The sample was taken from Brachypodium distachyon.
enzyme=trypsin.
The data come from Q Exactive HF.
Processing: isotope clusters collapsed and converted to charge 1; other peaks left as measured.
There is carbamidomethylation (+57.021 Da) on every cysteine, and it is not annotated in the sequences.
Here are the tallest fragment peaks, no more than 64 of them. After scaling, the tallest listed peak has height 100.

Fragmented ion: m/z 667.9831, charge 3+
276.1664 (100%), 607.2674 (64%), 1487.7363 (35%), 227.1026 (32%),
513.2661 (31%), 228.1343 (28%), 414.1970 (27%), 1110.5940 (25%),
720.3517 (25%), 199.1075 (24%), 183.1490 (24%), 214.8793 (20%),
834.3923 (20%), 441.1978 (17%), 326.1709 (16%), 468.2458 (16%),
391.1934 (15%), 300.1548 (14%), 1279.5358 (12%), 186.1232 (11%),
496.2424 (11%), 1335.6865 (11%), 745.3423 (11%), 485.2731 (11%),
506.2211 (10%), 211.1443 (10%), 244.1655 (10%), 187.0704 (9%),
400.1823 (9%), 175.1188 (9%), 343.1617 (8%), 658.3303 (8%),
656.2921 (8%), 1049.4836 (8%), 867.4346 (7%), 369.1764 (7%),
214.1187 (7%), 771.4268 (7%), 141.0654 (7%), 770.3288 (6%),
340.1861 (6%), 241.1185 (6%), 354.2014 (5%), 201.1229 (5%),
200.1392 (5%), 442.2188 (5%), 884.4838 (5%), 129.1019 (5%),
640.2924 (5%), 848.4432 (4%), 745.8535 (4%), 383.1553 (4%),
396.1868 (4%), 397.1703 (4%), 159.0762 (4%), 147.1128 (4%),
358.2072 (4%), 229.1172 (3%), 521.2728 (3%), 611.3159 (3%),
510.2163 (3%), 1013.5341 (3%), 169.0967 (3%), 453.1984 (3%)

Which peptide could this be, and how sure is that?
ADLNVPLDDSQNITDDTR
ID confidence: confident, 99%

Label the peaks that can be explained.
{"159.0762": "a2", "175.1188": "y1", "183.1490": "internal-PL-CO", "186.1232": "internal-NV-CO", "187.0704": "b2", "200.1392": "internal-LN-CO", "201.1229": "internal-DL-CO", "211.1443": "internal-PL", "214.1187": "internal-NV", "228.1343": "internal-LN", "229.1172": "internal-DL", "276.1664": "y2", "300.1548": "b3", "326.1709": "internal-PLD", "343.1617": "internal-DLN", "391.1934": "y3", "396.1868": "b4-H2O", "397.1703": "b4-NH3", "414.1970": "b4", "441.1978": "internal-PLDD", "485.2731": "a5", "496.2424": "b5-NH3", "506.2211": "y4", "513.2661": "b5", "607.2674": "y5", "656.2921": "internal-PLDDSQ", "720.3517": "y6", "745.3423": "y13(2+)", "834.3923": "y7", "1049.4836": "y9", "1279.5358": "y11"}